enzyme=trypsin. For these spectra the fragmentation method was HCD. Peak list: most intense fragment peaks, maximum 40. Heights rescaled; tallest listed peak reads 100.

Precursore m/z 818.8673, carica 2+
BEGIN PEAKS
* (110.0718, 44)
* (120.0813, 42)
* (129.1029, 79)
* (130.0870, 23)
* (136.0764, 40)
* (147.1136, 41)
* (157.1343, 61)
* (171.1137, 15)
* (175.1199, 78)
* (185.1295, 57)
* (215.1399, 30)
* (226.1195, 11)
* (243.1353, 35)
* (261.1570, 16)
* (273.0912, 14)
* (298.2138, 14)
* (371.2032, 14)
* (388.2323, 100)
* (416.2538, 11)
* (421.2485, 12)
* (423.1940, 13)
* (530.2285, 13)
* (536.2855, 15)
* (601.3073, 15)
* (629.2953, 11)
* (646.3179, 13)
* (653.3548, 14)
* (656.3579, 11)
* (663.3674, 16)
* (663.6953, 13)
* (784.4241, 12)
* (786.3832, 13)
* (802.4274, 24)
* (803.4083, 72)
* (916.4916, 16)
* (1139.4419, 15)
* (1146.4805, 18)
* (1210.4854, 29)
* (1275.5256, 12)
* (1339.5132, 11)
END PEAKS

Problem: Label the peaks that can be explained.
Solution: [(147.1136, "y1 +K"), (423.1940, "y3 +M[Oxidation]E"), (1139.4419, "y9"), (1210.4854, "y10 +A"), (185.1295, "b2 +AI"), (298.2138, "b3 +L"), (129.1029, "y1-H2O"), (130.0870, "y1-NH3"), (1146.4805, "y10-CH4SO"), (1275.5256, "y11-CH4SO"), (157.1343, "a2")]

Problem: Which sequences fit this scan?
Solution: AILEADEDDELM[Oxidation]EK (0.99)

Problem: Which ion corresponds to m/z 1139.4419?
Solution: m/z 1139.4419 = y9; the last 9 residues (DEDDELMEK), charge 1+.

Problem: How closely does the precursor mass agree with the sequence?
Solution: +0.9 ppm, based on a calculated m/z of 818.8666.

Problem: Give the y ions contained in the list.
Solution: y1, y3, y9 and y10.